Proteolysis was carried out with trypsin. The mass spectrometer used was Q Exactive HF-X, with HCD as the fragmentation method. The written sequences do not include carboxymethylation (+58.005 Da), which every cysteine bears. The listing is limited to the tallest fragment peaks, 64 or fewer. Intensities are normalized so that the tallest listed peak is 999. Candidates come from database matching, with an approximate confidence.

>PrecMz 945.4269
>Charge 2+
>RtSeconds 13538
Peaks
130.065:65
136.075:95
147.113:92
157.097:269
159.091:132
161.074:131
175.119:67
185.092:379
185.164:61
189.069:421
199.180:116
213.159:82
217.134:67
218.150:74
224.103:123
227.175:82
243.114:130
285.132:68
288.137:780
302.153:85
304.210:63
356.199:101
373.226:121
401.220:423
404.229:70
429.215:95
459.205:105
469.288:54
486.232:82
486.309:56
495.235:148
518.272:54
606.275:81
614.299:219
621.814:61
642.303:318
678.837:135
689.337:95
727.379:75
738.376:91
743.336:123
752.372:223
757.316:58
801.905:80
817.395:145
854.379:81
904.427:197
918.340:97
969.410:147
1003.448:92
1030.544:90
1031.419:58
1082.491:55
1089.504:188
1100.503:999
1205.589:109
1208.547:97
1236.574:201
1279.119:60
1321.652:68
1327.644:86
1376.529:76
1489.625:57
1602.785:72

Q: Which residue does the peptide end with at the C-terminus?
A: Leucine or isoleucine, symbol L/I.

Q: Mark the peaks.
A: 459.205 is y4, 606.275 is y5 +F, 743.336 is y6 +H, 1003.448 is y8 +PY, 1100.503 is y9 +P, 1376.529 is y11 +CD, 1489.625 is y12 +L, 189.069 is b2 +GM, 288.137 is b3 +V, 401.220 is b4 +L, 1082.491 is y9-H2O, 161.074 is a2, 373.226 is a4, 495.235 is internal PPYH, 642.303 is internal PPYHF, 136.075 is immonium Y

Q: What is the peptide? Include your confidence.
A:
#1 GMVLLCDPPYHFPDDL (99%)

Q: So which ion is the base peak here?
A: m/z 1100.503: y9, the last 9 residues (PPYHFPDDL), charge 1+.